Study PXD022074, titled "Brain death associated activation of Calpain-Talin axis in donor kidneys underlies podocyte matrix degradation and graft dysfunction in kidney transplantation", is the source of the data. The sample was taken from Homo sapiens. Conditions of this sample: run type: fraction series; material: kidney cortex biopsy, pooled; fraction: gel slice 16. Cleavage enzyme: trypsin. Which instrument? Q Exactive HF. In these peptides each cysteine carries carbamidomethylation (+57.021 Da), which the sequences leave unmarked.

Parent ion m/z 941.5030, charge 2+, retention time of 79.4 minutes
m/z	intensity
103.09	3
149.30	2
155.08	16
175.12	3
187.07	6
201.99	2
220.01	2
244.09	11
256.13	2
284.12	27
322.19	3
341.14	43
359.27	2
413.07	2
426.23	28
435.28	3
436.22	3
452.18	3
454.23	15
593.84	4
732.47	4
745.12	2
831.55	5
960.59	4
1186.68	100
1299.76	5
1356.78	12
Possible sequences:
#1 [+42.0106]-AEPGEGLPEEVLALIFR (confidence 99%)
Elemental formula: C86H136N20O27; Precursor error: +1.6 ppm; Cleavages seen: 9 of 16; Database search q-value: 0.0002; Protein: F-box/LRR-repeat protein 8 (FBXL8, Q96CD0); Position in protein: 2-18; Taxon: Homo sapiens; Neutral mass: 1880.991 Da; Order not fixed by the main ion series: A1-E5, P8-E9, L12-L14
Peak annotations:
175.12,y(1)
322.19,y(2)
435.28,y(3)
732.47,y(6)
831.55,y(7)
960.59,y(8)
1186.68,y(10)
593.84,y(10)++
1299.76,y(11)
1356.78,y(12)
155.08,int. PG
187.07,int. GE
244.09,int. GEG
284.12,int. EPG
341.14,int. PGEG
454.23,int. PGEGL